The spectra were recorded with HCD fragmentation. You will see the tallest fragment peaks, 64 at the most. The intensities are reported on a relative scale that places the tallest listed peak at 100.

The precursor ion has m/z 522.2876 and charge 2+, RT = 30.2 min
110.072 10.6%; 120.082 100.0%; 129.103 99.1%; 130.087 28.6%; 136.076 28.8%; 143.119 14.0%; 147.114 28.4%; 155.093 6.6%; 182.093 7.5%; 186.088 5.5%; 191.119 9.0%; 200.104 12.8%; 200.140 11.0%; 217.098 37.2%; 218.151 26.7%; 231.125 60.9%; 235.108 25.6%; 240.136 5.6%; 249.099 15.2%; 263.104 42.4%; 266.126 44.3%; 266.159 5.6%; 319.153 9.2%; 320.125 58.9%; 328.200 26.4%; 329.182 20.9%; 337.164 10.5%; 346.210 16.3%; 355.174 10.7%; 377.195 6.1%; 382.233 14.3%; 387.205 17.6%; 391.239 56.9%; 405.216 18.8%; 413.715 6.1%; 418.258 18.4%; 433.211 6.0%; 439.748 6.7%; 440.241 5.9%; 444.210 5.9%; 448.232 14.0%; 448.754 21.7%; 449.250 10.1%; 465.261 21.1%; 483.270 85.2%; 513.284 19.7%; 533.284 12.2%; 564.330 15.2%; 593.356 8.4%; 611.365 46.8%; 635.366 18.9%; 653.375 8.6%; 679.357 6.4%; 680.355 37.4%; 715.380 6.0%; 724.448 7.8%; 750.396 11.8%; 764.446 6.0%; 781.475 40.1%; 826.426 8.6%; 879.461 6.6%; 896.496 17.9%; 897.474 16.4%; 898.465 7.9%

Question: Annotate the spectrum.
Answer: 147.114 -> y1+; 218.151 -> y2+; 346.210 -> y3+; 483.270 -> y4+; 611.365 -> y5+; 724.448 -> y6+; 781.475 -> y7+; 391.239 -> y7++; 896.496 -> y8+; 448.754 -> y8++; 263.104 -> b2+; 320.125 -> b3+; 433.211 -> b4+; 826.426 -> b7+; 413.715 -> b7++; 129.103 -> y1-H2O+; 130.087 -> y1-NH3+; 200.140 -> y2-H2O+; 328.200 -> y3-H2O+; 329.182 -> y3-NH3+; 465.261 -> y4-H2O+; 764.446 -> y7-NH3+; 439.748 -> y8-H2O++; 440.241 -> y8-NH3++; 680.355 -> b6-H2O+; 235.108 -> a2+; 405.216 -> a4+; 513.284 -> precursor-H2O++; 200.104 -> int(QA); 266.126 -> int(HQ); 337.164 -> int(HQA); 110.072 -> immonium H; 120.082 -> immonium F

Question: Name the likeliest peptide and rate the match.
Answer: FDGLKHQAK
Probability correct: 99%

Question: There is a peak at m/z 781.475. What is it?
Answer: You are looking at y7+ at m/z 781.475, which corresponds to the last 7 residues (GLKHQAK), charge 1+.

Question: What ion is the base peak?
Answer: The ion observed at m/z 120.082 is immonium F. It represents the immonium ion of phenylalanine.

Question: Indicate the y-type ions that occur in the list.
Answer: y1, y2, y3, y4, y5, y6, y7 and y8.